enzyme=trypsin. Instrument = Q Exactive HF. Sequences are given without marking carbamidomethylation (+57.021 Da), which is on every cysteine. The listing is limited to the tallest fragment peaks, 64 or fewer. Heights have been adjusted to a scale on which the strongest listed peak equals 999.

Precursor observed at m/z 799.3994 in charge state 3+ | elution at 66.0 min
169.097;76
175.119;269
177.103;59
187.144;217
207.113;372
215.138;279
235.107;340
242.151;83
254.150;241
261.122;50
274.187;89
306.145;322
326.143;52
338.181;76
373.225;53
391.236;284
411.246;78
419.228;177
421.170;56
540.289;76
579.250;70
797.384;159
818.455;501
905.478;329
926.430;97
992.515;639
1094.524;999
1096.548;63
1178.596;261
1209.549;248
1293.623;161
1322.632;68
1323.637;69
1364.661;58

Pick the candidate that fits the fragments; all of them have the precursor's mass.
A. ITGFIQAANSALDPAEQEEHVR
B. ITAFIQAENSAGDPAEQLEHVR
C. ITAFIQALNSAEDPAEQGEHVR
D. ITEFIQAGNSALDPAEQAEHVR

The answer is A, ITGFIQAANSALDPAEQEEHVR. Series b and y, matched ions: 11 for A, 5 for B, 5 for C and 6 for D.

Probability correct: 0.99
Fragment assignments: 1094.524: y(9)+; 306.145: internal TGF; 391.236: a(4)+; 215.138: b(2)+; 175.119: y(1)+; 1209.549: y(10)+; 254.150: b(3)-H2O+; 187.144: a(2)+; 419.228: b(4)+; 797.384: y(6)+; 926.430: y(7)+; 274.187: y(2)+; 242.151: internal IQ; 411.246: y(3)+; 540.289: y(4)+; 169.097: internal PA; 1323.637: y(11)+ 13C; 1322.632: y(11)+